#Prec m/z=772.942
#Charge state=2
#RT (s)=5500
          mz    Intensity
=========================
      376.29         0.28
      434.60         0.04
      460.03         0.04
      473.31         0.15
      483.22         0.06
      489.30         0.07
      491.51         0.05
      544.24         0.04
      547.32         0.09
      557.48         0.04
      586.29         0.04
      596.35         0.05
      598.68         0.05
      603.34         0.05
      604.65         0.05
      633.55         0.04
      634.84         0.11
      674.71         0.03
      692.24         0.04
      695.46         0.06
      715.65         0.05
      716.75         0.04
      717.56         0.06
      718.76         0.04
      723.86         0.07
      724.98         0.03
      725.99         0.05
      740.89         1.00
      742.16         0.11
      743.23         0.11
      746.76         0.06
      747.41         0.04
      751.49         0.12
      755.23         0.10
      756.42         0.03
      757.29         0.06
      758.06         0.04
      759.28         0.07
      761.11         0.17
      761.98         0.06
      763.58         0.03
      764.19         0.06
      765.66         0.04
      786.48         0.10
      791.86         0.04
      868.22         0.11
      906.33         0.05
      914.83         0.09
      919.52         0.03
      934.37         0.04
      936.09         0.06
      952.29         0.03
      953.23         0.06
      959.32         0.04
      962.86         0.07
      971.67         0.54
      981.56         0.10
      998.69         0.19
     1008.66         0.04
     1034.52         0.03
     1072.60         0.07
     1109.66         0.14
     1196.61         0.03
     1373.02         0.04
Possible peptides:
- (tmt)-M(ox)GIPDAEIPK(tmt) [0.99]
Calculated mass: 1543.8686 Da; Backbone bonds with an ion: 5 of 9; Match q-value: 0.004; Protein match: leucine--tRNA ligase (PAPYR_1880, A0ABQ8URH5); Residues: 176-185; Precursor neutral mass: 1543.869 Da
Interpreted peaks:
* 376.29 = y1
* 473.31 = y2
* 586.29 = y3
* 786.48 = y5
* 998.69 = y7
* 547.32 = b3
* 759.28 = b5
* 1072.60 = b8
* 981.56 = y7-17

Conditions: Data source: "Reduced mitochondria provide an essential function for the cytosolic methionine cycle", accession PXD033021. The biological material was derived from Paratrimastix pyriformis. Conditions of this sample: material: cells; tmt channels: differential centrifugation subcellular fractions (LOPIT). Proteolysis: trypsin. Instrument and fragmentation method: Orbitrap Fusion, CID. The fragment scans are low resolution (about ±0.5 m/z).